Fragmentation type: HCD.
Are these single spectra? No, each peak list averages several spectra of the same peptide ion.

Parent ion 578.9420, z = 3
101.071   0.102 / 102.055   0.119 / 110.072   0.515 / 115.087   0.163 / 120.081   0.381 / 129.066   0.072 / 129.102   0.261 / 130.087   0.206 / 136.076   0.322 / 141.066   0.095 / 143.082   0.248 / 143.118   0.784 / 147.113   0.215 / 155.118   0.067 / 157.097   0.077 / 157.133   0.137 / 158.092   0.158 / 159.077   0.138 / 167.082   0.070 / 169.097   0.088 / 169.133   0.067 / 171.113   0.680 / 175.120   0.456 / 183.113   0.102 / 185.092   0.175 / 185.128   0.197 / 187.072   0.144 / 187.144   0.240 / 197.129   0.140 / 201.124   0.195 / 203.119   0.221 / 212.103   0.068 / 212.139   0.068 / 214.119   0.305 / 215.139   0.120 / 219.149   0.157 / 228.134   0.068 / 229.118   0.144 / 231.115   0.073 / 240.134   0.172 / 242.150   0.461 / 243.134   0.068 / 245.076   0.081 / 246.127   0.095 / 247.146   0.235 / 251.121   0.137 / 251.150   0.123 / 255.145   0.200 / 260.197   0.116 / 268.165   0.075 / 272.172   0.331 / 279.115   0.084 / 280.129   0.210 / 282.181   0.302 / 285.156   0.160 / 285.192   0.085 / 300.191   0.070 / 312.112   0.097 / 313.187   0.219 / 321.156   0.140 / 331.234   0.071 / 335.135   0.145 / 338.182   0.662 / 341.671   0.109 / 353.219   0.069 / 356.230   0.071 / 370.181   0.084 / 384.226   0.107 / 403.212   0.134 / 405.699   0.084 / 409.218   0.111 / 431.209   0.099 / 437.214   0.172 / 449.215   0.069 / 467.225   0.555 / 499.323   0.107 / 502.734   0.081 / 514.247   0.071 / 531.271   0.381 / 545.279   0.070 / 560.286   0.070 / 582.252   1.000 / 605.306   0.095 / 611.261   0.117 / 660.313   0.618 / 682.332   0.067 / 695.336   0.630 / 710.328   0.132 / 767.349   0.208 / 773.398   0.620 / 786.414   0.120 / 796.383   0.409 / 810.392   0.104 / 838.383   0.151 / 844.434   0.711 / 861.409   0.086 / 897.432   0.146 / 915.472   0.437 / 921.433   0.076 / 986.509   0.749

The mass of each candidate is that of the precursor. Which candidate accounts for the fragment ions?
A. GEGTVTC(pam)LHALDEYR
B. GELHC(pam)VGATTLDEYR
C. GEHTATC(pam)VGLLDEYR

B, namely GELHC(pam)VGATTLDEYR. Matched b and y ions per candidate: 6 for A, 14 for B and 6 for C.

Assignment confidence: very strong
Peaks accounted for: 102.055 -> imm(E); 110.072 -> imm(H); 136.076 -> imm(Y); 158.092 -> y1-NH3; 159.077 -> a2; 175.120 -> y1; 187.072 -> b2; 228.134 -> VGA internal; 321.156 -> y2-NH3; 338.182 -> y2; 409.218 -> a4; 431.209 -> TTLD internal; 437.214 -> b4; 449.215 -> y7++; 467.225 -> y3; 582.252 -> y4; 611.261 -> b5; 682.332 -> a6; 695.336 -> y5; 710.328 -> b6; 767.349 -> b7; 796.383 -> y6; 810.392 -> a8; 838.383 -> b8; 897.432 -> y7; 921.433 -> b9-H2O